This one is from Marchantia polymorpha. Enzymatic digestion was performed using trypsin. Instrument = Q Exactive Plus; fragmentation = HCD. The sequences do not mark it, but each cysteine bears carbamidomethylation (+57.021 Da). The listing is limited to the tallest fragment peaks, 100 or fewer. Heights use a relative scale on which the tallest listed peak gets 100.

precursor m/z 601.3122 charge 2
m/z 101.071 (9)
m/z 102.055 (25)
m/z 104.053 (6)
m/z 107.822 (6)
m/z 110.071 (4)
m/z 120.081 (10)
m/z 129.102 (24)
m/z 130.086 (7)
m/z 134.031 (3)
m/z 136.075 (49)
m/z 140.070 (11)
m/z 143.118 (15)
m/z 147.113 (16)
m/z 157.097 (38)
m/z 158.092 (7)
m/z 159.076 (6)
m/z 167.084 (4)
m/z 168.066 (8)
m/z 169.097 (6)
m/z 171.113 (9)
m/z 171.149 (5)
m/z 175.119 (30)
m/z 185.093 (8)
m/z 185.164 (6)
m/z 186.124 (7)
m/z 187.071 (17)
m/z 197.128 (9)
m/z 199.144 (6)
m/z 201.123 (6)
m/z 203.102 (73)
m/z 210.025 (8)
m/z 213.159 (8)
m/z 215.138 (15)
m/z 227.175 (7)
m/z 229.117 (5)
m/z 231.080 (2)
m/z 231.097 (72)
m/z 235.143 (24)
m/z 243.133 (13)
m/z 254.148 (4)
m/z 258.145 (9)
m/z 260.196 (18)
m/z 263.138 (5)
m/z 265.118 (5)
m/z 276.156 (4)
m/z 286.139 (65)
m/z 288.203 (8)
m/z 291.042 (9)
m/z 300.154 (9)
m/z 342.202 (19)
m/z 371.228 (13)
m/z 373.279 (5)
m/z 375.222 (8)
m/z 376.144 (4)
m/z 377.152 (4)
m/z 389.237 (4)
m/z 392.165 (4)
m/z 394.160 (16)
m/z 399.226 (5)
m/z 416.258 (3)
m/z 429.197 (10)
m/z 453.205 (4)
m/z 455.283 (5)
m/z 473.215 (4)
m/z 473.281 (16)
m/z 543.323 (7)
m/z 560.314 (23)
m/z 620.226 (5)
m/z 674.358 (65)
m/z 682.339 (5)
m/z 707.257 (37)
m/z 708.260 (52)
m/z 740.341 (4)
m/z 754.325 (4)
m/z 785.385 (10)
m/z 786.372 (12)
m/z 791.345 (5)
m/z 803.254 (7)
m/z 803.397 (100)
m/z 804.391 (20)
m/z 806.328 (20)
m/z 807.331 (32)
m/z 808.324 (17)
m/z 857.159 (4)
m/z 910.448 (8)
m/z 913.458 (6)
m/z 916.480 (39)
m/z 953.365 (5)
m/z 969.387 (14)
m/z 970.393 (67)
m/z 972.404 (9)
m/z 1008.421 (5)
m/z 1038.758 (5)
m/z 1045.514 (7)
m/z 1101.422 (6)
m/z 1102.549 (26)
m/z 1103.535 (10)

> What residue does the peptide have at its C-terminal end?
R, that is, arginine.

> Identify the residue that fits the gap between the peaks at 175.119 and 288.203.
The residue matching the gap of 113.084 is leucine or isoleucine (L/I), residue mass 113.084.

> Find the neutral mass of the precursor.
Taking the proton mass 1.00728 off the m/z and then multiplying by 2 gives 1200.610 Da.

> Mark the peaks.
[(101.07, "Q immonium"), (102.06, "E immonium"), (129.10, "a2"), (157.10, "b2"), (158.09, "y1-NH3"), (175.12, "y1"), (258.15, "a3"), (286.14, "b3"), (288.20, "y2"), (300.15, "GEI internal"), (371.23, "a4"), (399.23, "b4"), (416.26, "y3"), (429.20, "GEIE internal"), (473.28, "y4"), (560.31, "y5"), (674.36, "y6"), (785.39, "y7-H2O"), (786.37, "b8"), (803.40, "y7"), (916.48, "y8"), (1045.51, "y9"), (1102.55, "y10")]

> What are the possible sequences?
* VGEIENSGQLR | near certain